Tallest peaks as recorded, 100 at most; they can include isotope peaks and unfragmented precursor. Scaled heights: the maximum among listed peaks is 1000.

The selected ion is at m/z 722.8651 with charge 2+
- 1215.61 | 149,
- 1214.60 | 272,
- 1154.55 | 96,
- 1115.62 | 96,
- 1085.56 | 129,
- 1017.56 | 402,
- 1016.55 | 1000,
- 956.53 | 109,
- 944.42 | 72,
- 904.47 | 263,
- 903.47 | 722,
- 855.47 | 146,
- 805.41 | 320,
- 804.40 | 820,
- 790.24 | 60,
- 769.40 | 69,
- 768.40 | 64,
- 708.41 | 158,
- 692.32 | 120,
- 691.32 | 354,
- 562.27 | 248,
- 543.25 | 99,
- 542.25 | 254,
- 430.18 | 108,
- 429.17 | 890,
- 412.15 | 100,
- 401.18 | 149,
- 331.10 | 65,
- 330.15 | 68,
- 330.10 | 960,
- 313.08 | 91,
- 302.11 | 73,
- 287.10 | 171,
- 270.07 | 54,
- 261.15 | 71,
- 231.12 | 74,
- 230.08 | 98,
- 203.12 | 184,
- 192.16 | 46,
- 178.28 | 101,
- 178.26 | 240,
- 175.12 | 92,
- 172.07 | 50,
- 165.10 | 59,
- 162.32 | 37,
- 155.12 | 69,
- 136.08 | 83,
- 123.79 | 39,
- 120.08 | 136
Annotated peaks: y1 175.12; y4 562.27; y5 691.32; y6 804.40; y7 903.47; y8 1016.55; y9 1115.62; b3 330.10; b4 429.17; b5 542.25; b3-17 313.08; b4-17 412.15; a3 302.11; a4 401.18; internal-ND 230.08; b4 iso1 430.18; y5 iso1 692.32; y6 iso1 805.41; y8 iso1 1017.56
Leading candidate: (carb)-GNDVLVIEC(cam)NLR
Match probability: 65%
Alternative assignments: anything else (35%)

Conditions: Sample from Mus musculus. Peptides were produced with trypsin as the protease. Fragmentation: HCD; instrument: Orbitrap Fusion Lumos.